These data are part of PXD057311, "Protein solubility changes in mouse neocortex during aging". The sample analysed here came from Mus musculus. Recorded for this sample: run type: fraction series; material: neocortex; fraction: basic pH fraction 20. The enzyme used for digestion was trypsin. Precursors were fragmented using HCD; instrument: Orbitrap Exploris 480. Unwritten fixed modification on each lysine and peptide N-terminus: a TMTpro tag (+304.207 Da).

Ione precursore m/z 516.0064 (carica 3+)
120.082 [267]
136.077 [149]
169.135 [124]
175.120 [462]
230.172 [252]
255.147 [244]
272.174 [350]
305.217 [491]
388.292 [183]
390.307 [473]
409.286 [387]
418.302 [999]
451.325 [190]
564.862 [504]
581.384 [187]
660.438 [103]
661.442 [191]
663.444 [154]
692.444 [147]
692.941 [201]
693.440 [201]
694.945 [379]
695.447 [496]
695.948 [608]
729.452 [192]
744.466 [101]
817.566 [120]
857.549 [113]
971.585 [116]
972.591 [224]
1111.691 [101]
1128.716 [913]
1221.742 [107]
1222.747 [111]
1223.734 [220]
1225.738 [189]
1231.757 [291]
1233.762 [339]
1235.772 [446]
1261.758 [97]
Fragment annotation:
175.120 y1
255.147 y2-17
272.174 y2
305.217 whole tag
390.307 a1
409.286 y4(2+)
418.302 b1
564.862 y7(2+)
581.384 b5(2+)
729.452 b4
744.466 int(PVDK)
817.566 y4
857.549 int(PVDKL)
1111.691 y7-17
1128.716 y7
Sequence: IPVDKLPR
Match confidence: strong
Not ruled out: nothing close
Mass error: +4.8 ppm; Share of listed intensity explained: 49%; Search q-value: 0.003; Source protein: NAD-dependent protein deacylase sirtuin-5, mitochondrial (Sirt5, Q8K2C6); Protein positions: 199-206; Observed mass: 1544.997 Da; Order not shown by the fragments: P2-D4